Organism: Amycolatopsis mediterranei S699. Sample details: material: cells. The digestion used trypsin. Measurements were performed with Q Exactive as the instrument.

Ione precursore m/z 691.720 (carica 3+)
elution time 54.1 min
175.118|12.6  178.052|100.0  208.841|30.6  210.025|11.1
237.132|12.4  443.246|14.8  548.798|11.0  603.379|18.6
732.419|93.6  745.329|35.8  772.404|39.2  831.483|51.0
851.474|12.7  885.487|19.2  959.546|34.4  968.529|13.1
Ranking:
1) VHHVVAELTQQVETTLLR - 90%
Mods: none
Chemical formula: C91H153N27O28
Calculated monoisotopic mass: 2072.1378 Da
Matched intensity: 63%
Bond coverage: 8 of 17
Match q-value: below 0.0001
Protein match: Ribonucleoside-diphosphate reductase (RAM_14635, A0A9R0U8C9)
Protein's organism: Amycolatopsis mediterranei
Neutral mass: 2072.138 Da
Residues whose order the peaks leave open: V1-H2, H3-E7, T9-Q10, T14-L17
Marked peaks:
  175.118 y1
  237.132 b2
  443.246 b8^2
  548.798 b10-H2O^2
  603.379 y5
  732.419 y6
  772.404 b7
  831.483 y7
  885.487 b8
  959.546 y8
  968.529 b9-H2O